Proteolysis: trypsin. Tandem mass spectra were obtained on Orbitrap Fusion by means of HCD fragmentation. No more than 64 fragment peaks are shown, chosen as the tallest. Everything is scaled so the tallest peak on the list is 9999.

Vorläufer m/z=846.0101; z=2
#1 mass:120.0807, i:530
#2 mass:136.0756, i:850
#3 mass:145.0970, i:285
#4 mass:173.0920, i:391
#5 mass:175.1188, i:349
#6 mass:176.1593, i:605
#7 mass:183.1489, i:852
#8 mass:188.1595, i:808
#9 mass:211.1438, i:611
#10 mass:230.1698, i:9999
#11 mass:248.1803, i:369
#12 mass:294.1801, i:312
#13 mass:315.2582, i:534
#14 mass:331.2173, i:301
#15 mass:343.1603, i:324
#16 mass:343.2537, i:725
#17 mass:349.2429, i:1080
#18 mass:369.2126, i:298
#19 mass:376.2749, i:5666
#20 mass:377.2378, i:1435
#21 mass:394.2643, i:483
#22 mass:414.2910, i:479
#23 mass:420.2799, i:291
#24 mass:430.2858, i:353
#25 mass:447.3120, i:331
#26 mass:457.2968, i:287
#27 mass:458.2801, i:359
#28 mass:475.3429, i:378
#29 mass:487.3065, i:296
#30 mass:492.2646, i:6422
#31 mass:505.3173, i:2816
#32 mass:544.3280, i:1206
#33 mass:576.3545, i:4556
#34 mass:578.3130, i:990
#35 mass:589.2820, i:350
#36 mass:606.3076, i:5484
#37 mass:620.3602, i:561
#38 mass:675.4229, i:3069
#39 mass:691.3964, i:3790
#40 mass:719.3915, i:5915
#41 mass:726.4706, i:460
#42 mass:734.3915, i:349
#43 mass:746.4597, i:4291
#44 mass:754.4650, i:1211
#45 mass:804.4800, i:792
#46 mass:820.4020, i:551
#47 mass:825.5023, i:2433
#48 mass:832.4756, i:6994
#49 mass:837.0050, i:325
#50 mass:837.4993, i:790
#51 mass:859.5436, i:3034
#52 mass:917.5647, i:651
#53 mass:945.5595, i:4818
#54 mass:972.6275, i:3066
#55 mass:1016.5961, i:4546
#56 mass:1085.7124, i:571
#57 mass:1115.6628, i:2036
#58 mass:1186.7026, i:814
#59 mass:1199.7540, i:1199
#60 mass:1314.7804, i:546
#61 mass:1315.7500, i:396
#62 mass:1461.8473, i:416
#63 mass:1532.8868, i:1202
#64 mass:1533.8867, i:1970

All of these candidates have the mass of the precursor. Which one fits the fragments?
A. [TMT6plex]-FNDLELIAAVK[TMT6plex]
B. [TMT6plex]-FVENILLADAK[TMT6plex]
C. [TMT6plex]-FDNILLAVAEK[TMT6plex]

Pick C, [TMT6plex]-FDNILLAVAEK[TMT6plex]. Matched b and y ions per candidate: 9 for A, 11 for B and 20 for C.

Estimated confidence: almost certain
Explained peaks: 120.0807: imm. F, 230.1698: cleaved tag, 343.1603: int DNI, 349.2429: a(1), 376.2749: y(1), 377.2378: b(1), 487.3065: y(2)-H2O, 492.2646: b(2), 505.3173: y(2), 576.3545: y(3), 578.3130: a(3), 589.2820: b(3)-NH3, 606.3076: b(3), 675.4229: y(4), 691.3964: a(4), 719.3915: b(4), 746.4597: y(5), 804.4800: a(5), 832.4756: b(5), 837.0050: parent-H2O^2+, 837.4993: parent-NH3^2+, 859.5436: y(6), 917.5647: a(6), 945.5595: b(6), 972.6275: y(7), 1016.5961: b(7), 1085.7124: y(8), 1115.6628: b(8), 1186.7026: b(9), 1199.7540: y(9), 1314.7804: y(10), 1315.7500: b(10)